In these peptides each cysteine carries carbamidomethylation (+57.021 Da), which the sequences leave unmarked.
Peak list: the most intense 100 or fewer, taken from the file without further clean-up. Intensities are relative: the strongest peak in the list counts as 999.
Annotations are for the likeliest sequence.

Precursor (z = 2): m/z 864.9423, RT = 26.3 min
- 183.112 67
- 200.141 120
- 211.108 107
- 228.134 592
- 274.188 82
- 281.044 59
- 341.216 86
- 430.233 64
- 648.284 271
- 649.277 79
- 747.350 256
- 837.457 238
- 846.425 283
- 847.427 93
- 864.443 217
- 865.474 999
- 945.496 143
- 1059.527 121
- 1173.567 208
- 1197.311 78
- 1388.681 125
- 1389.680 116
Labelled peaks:
648.284,y5
747.350,y6
846.425,y7
945.496,y8
1059.527,y9
1173.567,y10
1388.681,y12
228.134,b2
341.216,b3
211.108,b2-NH3
200.141,a2
847.427,y7 13C
1389.680,y12 13C
Leading candidate: LNISQNNVVVNEEEK, 99%
Modifications: none; Bond coverage: 8 of 14; Residues the ladder does not order: L1-N2, S4-Q5, N11-K15

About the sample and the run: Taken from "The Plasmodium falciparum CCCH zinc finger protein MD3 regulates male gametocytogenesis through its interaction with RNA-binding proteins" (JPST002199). Digestion was done with trypsin. Fragmentation method: HCD.